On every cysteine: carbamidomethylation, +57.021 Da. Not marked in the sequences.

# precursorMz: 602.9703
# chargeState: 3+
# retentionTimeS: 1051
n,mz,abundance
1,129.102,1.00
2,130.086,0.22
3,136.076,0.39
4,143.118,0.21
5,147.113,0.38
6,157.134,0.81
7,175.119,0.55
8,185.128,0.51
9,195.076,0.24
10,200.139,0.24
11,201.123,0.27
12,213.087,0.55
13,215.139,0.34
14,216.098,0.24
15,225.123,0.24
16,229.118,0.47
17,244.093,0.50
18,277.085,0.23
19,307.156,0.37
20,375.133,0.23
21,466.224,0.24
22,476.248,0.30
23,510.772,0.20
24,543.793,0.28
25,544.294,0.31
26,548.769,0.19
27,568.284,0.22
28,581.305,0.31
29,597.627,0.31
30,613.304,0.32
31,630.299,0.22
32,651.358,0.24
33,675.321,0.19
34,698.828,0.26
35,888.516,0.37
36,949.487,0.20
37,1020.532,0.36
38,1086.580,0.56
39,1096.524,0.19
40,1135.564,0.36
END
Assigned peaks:
y1 +K: 147.113
y9: 949.487
y10 +A: 1020.532
y10++: 510.772
y11 +D: 1135.564
y11++: 568.284
b2 +LA: 185.128
y1-H2O: 129.102
y1-NH3: 130.086
a2: 157.134
int NEM: 375.133
Suggested sequence: LANEMLDASENKGTSVK
Conf.: strong
Matched intensity: 33%; Backbone bonds with an ion: 5 of 16; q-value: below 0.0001; Measured neutral mass: 1805.889 Da; Residues the ladder does not order: L1-A2, N3-L6, S9-V16

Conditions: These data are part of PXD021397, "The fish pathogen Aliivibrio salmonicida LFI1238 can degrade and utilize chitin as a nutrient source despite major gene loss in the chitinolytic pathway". Species: Aliivibrio salmonicida LFI1238. Sample conditions: strain: LFI1238; medium: minimal medium with 1% beta-chitin as sole carbon source; time: mid-exponential phase. Peptides were produced with trypsin as the protease. The mass spectrometer used was Q Exactive, with HCD as the fragmentation method.